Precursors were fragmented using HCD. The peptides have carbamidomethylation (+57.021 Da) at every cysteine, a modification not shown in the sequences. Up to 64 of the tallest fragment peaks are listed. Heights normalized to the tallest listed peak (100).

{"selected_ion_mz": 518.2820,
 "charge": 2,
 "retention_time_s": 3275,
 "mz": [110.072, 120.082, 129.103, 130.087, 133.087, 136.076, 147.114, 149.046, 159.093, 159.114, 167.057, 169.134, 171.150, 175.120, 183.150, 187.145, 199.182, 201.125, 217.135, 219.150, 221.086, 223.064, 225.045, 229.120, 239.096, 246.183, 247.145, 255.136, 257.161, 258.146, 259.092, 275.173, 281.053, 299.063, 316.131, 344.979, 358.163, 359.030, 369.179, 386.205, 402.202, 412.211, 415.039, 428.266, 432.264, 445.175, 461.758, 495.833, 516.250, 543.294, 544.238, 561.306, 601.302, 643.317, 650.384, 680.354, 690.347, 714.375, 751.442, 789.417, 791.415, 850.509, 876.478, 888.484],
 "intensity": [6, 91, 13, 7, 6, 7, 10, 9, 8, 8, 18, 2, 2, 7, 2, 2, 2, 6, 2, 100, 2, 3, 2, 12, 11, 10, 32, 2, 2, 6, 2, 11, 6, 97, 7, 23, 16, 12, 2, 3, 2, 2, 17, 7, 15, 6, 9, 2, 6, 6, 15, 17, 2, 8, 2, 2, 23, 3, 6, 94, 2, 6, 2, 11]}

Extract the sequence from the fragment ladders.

The precursor m/z of 518.2820 at charge 2+ translates to a neutral mass of 1034.549 Da.

The y series goes from the C-terminus, and its starting value is water plus a proton (19.018):
y1 147.114: +128.096 = K
y2 246.183: +99.069 = V
y3 432.264: +186.081 = W
y4 561.306: +129.042 = E
y5 690.347: +129.041 = E
y6 789.417: +99.070 = V
y7 888.484: +99.067 = V
End of the y ladder to MH+: 147.07 = F

The matched peptide reads FVVEEWVK and has a calculated mass of 1034.544 Da.

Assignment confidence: 99%
Fragment assignments: a2 (219.150) | y6 (789.417) | imm(F) (120.082) | b2 (247.145) | y5 (690.347) | y4 (561.306) | int. VEE (358.163) | y3 (432.264) | y1-H2O (129.103) | int. VE (229.120) | y7 (888.484) | y1 (147.114) | y2 (246.183) | imm(W) (159.093) | y1-NH3 (130.087) | int. EW (316.131) | int. VE-CO (201.125) | int. EEW (445.175) | y4-H2O (543.294) | y6-H2O^2 (386.205) | int. EE (259.092)